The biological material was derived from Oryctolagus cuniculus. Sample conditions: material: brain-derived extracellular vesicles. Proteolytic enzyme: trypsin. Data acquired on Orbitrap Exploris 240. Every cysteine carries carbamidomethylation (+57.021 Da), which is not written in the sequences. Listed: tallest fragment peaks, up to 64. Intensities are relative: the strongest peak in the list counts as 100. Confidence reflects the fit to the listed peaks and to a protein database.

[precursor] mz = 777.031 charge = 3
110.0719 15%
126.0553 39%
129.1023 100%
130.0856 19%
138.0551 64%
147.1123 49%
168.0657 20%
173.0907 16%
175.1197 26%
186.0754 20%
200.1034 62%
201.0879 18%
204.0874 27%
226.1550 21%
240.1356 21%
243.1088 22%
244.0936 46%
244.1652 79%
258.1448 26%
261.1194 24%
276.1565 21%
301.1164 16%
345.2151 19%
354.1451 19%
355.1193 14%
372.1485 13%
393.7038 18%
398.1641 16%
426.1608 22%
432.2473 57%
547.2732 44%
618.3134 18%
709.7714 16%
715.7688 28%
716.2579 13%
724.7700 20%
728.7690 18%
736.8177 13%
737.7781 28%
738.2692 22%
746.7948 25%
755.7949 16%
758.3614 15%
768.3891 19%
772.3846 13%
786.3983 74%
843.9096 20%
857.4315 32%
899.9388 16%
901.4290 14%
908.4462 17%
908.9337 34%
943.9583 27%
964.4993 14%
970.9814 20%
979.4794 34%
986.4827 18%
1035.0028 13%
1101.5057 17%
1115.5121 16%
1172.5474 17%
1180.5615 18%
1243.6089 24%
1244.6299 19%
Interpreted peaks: y1 at 147.1123 | y2 at 276.1565 | y4 at 432.2473 | y5 at 547.2732 | y6 at 618.3134 | y8 at 786.3983 | y8^2+ at 393.7038 | y9 at 857.4315 | y10 at 986.4827 | y11 at 1115.5121 | y12 at 1243.6089 | y16^2+ at 843.9096 | y17^2+ at 908.4462 | y18^2+ at 943.9583 | y19^2+ at 979.4794 | b3 at 244.0936 | b4 at 372.1485 | b14^2+ at 736.8177 | y1-H2O at 129.1023 | y1-NH3 at 130.0856 | y2-H2O at 258.1448 | y8-H2O at 768.3891 | y20-NH3^2+ at 1035.0028 | b4-H2O at 354.1451 | b4-NH3 at 355.1193 | b5-NH3 at 426.1608 | AE-CO internal at 173.0907 | AQ internal at 200.1034 | AE internal at 201.0879 | APA internal at 240.1356
Likeliest peptide: GDAQAAEADEKKEEAPAADGVEK (near certain, 99%)
Mods: none; Elemental formula: C95H153N27O41; Calculated mass: 2328.0717 Da; Explained intensity: 53%; Source protein: Neuromodulin (GAP43, A0A5F9CXN2); Taxon: Oryctolagus cuniculus; Measured neutral mass: 2328.071 Da